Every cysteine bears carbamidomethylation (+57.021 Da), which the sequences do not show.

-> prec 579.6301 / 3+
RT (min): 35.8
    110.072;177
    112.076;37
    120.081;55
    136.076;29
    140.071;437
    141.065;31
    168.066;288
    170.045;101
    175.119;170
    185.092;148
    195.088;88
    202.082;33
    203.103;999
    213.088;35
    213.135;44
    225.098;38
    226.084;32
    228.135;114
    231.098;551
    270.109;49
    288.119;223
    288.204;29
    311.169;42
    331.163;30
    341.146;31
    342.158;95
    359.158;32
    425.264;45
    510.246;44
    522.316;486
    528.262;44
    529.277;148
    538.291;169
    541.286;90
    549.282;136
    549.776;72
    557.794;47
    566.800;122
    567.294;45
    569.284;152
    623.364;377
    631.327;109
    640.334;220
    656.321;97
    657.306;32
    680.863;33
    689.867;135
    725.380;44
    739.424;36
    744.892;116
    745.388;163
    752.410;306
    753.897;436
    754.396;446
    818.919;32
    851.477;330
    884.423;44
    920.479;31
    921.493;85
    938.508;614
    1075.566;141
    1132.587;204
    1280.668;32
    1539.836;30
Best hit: TEGAVFGHSVETPHIR
Confidence: 99%
Precursor error: +2.5 ppm | Intensity explained: 77% | Bonds covered: 14 of 15 | Species: Homo sapiens | Neutral mass: 1735.868 Da | Order not shown by the fragments: T1-E2
Annotation: a2 203.10; y8 938.51; b2 231.10; y4 522.32; y14^2+ M+1 754.40; y14^2+ 753.90; y5 623.36; y7 851.48; y6 752.41; b3 288.12; y11^2+ 640.33; y10 1132.59; imm. H 110.07; y1 175.12; y9^2+ 538.29; y14-NH3^2+ 745.39; y9-H2O^2+ 529.28; y9 1075.57; y12^2+ 689.87; y10^2+ 566.80; y14-H2O^2+ 744.89; int GAV 228.14; y11-H2O^2+ 631.33; int FGH 342.16; int GH 195.09; imm. F 120.08; b3-H2O 270.11; y10-H2O^2+ 557.79; y3 425.26; y3^2+ 213.14; y13^2+ 725.38; int HS 225.10; b2-H2O 213.09; y12-H2O^2+ 680.86; b4 359.16; b4-H2O 341.15; a4 331.16; y2 288.20

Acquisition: The sample comes from Homo sapiens. Fragmentation mode: HCD.